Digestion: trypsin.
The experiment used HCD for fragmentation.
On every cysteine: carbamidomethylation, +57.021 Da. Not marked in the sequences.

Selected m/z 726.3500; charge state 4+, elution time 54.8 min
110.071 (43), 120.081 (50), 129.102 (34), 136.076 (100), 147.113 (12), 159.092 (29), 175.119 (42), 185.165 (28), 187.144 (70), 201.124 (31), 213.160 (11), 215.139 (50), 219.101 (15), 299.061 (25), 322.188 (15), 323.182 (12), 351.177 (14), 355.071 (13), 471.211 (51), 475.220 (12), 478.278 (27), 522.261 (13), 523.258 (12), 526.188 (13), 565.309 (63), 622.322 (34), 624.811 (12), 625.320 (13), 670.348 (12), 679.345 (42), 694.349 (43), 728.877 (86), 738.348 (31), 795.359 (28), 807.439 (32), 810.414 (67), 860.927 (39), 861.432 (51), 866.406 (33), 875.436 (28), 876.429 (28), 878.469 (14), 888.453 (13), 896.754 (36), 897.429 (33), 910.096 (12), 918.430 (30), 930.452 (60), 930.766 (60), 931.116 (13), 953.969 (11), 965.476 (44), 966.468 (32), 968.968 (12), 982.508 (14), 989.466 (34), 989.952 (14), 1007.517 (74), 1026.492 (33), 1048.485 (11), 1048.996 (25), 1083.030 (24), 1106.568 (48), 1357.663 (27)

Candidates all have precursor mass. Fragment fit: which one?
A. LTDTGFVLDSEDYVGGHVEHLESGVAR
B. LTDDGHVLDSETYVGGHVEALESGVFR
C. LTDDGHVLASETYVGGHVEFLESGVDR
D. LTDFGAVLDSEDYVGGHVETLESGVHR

LTDDGHVLDSETYVGGHVEALESGVFR, labeled B. Match counts for b and y ions: 5 for A, 25 for B, 8 for C and 5 for D.

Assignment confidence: 99%
Explained peaks:
imm H: 110.071
imm F: 120.081
imm Y: 136.076
y1: 175.119
VL-CO internal: 185.165
a2: 187.144
VL internal: 213.160
b2: 215.139
y2: 322.188
VGGH internal: 351.177
y4: 478.278
y5: 565.309
y11++: 622.322
y13-H2O++: 670.348
y13++: 679.345
y6: 694.349
y14++: 728.877
b7: 738.348
y7: 807.439
y15++: 810.414
y16++: 860.927
y8-NH3: 861.432
y8: 878.469
y25+++: 896.754
b26+++: 910.096
y26+++: 930.452
b9: 966.468
y18++: 968.968
y9: 1007.517
y19++: 1026.492
b20++: 1048.485
b20++ isotope: 1048.996
y20++: 1083.030
y10: 1106.568
y13: 1357.663